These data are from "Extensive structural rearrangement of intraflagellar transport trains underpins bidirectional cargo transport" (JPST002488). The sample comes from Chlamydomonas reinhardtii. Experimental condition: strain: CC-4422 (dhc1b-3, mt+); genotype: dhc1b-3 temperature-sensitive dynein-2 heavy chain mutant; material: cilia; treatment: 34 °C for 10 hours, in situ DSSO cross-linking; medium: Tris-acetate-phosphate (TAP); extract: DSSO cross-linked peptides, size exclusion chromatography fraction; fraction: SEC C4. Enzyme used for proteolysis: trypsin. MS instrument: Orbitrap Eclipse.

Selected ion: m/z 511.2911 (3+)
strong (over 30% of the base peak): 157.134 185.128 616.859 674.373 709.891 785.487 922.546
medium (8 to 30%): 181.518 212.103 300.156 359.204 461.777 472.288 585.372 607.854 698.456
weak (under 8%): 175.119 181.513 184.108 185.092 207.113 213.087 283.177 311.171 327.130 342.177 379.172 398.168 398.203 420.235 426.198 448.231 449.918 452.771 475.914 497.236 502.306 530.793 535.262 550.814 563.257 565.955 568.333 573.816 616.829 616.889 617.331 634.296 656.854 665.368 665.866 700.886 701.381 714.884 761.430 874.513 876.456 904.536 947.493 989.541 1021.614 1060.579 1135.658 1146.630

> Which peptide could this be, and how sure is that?
  LADPNVHSLLLPSR - 0.99

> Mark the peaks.
157.134 (a2), 175.119 (y1), 184.108 (int(PN-CO)), 185.092 (int(PS)), 185.128 (b2), 212.103 (int(PN)), 213.087 (int(DP)), 300.156 (b3), 311.171 (int(PNV)), 327.130 (int(DPN)), 342.177 (y3-NH3), 359.204 (y3), 398.168 (int(ADPN)), 426.198 (int(DPNV)), 448.231 (int(PNVH)), 449.918 (y12+++), 452.771 (y8-H2O++), 461.777 (y8++), 472.288 (y4), 502.306 (y9-H2O++), 530.793 (b10++), 535.262 (int(PNVHS)), 568.333 (y10++), 585.372 (y5), 607.854 (y11-H2O++), 616.859 (y11++), 665.368 (y12-H2O++), 665.866 (y12-H2O++ isotope), 674.373 (y12++), 698.456 (y6), 700.886 (y13-H2O++), 701.381 (y13-NH3++), 709.891 (y13++), 785.487 (y7), 904.536 (y8-H2O), 922.546 (y8), 947.493 (b9), 1021.614 (y9), 1060.579 (b10), 1135.658 (y10)